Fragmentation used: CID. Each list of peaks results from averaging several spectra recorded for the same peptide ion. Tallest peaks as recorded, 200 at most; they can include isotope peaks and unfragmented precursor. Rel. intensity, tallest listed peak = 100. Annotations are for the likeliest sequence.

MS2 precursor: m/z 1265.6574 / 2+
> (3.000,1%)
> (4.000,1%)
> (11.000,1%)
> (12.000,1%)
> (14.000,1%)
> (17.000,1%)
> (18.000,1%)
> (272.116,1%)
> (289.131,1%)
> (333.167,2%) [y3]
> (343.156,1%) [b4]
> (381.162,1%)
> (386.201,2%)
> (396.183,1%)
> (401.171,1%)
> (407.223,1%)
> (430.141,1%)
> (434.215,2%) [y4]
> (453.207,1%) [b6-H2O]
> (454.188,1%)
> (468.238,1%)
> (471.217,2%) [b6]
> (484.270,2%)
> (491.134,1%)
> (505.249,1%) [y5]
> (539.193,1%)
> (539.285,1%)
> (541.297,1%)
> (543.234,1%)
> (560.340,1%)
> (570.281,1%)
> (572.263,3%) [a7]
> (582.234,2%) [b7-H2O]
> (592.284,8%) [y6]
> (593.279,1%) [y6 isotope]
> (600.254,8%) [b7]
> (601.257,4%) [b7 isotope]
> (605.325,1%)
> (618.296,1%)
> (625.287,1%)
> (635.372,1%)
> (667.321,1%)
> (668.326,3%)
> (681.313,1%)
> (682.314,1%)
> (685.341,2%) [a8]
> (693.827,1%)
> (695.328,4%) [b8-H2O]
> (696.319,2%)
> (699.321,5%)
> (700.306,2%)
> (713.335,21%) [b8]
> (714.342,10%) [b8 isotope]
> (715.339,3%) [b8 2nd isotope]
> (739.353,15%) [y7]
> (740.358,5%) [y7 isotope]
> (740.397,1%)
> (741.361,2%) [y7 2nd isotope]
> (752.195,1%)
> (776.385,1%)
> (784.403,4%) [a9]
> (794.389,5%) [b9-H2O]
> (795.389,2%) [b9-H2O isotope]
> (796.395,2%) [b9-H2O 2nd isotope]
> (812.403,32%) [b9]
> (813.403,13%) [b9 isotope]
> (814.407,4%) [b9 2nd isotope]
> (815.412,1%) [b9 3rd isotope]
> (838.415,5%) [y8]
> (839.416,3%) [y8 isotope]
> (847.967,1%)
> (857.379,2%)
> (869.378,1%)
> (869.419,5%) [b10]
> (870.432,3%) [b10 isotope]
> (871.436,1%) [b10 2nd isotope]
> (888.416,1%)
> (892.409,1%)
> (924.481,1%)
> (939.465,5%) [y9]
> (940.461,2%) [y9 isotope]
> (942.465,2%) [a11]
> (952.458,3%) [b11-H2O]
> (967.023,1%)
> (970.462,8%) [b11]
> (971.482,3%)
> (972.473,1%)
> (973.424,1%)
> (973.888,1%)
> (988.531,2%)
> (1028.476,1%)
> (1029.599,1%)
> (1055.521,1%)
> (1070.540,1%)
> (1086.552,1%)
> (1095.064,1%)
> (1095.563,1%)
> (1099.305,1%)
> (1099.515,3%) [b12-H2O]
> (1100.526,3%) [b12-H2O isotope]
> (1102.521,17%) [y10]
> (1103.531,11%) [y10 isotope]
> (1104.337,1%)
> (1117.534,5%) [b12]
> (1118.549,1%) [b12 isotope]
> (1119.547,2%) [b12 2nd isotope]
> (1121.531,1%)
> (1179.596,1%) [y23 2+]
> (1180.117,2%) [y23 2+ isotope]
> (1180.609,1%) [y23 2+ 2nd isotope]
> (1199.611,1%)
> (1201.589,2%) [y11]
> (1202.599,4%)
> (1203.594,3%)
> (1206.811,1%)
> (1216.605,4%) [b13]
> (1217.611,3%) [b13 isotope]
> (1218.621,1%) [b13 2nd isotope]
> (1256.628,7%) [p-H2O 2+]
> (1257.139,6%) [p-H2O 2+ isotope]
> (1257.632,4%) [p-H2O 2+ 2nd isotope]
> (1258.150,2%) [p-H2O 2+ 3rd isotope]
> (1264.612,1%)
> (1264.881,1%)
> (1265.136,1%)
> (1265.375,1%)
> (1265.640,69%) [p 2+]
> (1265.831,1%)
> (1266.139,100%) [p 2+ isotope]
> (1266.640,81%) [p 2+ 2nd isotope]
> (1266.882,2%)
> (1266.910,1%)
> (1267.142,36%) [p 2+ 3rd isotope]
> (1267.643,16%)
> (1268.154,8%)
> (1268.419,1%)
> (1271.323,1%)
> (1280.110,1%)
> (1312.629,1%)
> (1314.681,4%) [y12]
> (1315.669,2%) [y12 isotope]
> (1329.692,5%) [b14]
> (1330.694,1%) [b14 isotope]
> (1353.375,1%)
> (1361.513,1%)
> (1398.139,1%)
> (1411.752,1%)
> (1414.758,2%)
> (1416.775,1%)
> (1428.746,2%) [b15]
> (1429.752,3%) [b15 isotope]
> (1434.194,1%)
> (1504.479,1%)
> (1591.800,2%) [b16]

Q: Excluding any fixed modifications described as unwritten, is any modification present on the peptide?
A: No, nothing to report.

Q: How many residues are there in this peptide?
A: Number of residues: 25.

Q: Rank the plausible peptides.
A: GDGLGAEIVGTFVLVYTVFSATDAK
Posterior probability: 0.99

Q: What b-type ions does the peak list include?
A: b4, b6, b7, b8, b9, b10, b11, b12, b13, b14, b15 and b16.

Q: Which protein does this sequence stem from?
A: Aquaporin PIP1-5 (PIP1-5, Q9AR14), residues 177 to 201.

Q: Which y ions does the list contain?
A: y3, y4, y5, y6, y7, y8, y9, y10, y11, y12 and y23.